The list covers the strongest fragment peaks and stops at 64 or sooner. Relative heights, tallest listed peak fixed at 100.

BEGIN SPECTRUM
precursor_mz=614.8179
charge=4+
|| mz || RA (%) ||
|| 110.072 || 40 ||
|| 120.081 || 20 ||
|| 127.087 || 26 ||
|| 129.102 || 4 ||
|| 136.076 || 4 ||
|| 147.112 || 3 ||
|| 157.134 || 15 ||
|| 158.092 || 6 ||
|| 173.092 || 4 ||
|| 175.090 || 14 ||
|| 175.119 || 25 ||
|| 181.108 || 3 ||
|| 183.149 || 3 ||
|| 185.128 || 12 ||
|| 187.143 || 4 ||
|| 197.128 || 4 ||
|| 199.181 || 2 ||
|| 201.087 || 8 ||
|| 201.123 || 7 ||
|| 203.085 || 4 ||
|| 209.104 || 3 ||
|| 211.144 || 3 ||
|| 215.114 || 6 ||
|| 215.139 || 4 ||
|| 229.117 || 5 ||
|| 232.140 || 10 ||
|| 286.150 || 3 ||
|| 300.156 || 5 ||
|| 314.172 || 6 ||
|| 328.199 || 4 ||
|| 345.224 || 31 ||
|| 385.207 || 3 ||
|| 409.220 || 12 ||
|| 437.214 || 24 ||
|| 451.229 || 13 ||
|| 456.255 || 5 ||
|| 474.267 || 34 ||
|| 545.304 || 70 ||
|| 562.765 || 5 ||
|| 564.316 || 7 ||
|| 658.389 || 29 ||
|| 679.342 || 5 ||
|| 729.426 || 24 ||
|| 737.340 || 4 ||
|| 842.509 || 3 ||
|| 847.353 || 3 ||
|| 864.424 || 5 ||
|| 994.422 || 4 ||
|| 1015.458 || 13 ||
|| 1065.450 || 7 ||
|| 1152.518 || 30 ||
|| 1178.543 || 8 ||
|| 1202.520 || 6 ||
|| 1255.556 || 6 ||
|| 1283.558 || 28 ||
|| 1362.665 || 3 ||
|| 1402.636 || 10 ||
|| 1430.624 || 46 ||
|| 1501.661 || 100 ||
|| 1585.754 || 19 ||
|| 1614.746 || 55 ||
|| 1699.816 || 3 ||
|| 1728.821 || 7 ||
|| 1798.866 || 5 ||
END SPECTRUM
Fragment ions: 110.072 (imm H), 120.081 (imm F), 157.134 (int(IA-CO)), 158.092 (y1-NH3), 173.092 (int(AE-CO)), 175.119 (y1), 181.108 (int(AH-CO)), 185.128 (int(IA)), 201.087 (int(AE)), 201.123 (a2), 209.104 (int(AH)), 215.114 (y2-NH3), 229.117 (b2), 232.140 (y2), 300.156 (b3), 314.172 (int(LAE)), 328.199 (y3-NH3), 345.224 (y3), 385.207 (int(ALAE)), 409.220 (a4), 437.214 (b4), 456.255 (y4-H2O), 474.267 (y4), 545.304 (y5), 658.389 (y6), 729.426 (y7), 842.509 (y8), 864.424 (b16²⁺), 1015.458 (b10), 1152.518 (b11), 1255.556 (a12), 1283.558 (b12), 1402.636 (a13), 1430.624 (b13), 1501.661 (b14), 1614.746 (b15), 1798.866 (b17)
Call: DIAHPASDAHHMFALLALAEIGR [99%]
Mods: none
Chemical formula: C109H170N32O31S
Calculated monoisotopic mass: 2455.2430 Da
Precursor error: -0.2 ppm
Bond coverage: 16 of 22
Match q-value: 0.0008
Protein: Cullin-associated NEDD8-dissociated protein 1 (LOC118274220, A0A2H1WDM1)
Species: Spodoptera frugiperda

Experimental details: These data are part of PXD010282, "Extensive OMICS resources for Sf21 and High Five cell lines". The study's record names Spodoptera frugiperda and Trichoplusia ni. Sample details: strain: Sf21; material: cells; extract: tryptic peptides, high pH reversed-phase prefractionated; method: MaxQuant Andromeda peak list, HCD FTMS. Peptides were produced with trypsin as the protease. Processing: isotope clusters collapsed and converted to charge 1; other peaks left as measured.